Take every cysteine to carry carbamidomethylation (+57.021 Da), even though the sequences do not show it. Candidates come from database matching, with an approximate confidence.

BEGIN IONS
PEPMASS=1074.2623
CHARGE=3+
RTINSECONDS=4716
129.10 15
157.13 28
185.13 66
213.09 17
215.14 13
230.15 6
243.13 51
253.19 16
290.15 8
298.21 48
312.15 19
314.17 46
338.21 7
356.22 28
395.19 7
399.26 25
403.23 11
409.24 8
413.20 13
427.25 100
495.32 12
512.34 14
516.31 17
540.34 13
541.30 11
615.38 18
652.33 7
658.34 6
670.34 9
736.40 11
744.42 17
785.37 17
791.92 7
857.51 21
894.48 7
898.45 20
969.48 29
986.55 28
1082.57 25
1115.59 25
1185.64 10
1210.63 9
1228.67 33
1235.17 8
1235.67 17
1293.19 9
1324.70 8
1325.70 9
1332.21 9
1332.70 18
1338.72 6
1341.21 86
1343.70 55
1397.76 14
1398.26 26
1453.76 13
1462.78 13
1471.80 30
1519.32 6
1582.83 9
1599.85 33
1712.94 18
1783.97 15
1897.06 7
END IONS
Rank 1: LALELPDVTKEDLAIQKDLEELEVILRD
Probability: 99%
Modifications: none
Formula: C143H242N34O49
Error: +5.0 ppm
Bonds covered: 21 of 27
Protein match: Regulator of microtubule dynamics protein 3 (RMDN3, Q96TC7)
Residues: 443-470
Taxon: Homo sapiens
Precursor neutral mass: 3219.765 Da
Order not fixed by the main ion series: L1-A2, P6-D7, T9-D12, R27-D28
Annotation:
ion	m/z
a2	157.13
b2	185.13
int(PD)	213.09
int(LE-CO)	215.14
int(TK)	230.15
int(LE)	243.13
y2	290.15
b3	298.21
int(PDV)	312.15
int(ALE)	314.17
int(LEL-H2O)	338.21
int(LEL)	356.22
a4	399.26
y3	403.23
b4-H2O	409.24
int(PDVT)	413.20
b4	427.25
a5	512.34
y4	516.31
b5	540.34
int(PDVTK)	541.30
y5	615.38
int(PDVTKE)	670.34
y12++	736.40
y6	744.42
y13-NH3++	791.92
y7	857.51
y8	986.55
y9	1115.59
y20++	1185.64
y10	1228.67
y21++	1235.17
y21++ iso1	1235.67
b12	1324.70
y11-H2O	1325.70
y23-H2O++	1332.21
y23-NH3++	1332.70
y23++	1341.21
y11	1343.70
y24++	1397.76
y24++ iso1	1398.26
y25-NH3++	1453.76
y12	1471.80
y13-NH3	1582.83
y13	1599.85
y14	1712.94
y15	1783.97
y16	1897.06

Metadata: Sample: Homo sapiens. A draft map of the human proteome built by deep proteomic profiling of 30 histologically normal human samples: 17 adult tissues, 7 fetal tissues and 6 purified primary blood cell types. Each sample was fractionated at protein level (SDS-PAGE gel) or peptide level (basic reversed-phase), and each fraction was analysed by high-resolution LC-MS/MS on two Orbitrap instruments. The sample: clinical group: histologically normal; time: fetal; material: testis; extract: basic reversed-phase peptide fractionation; method: basic reversed-phase fractionation, LTQ Orbitrap Elite; fraction: 29. MS/MS fragmentation: HCD.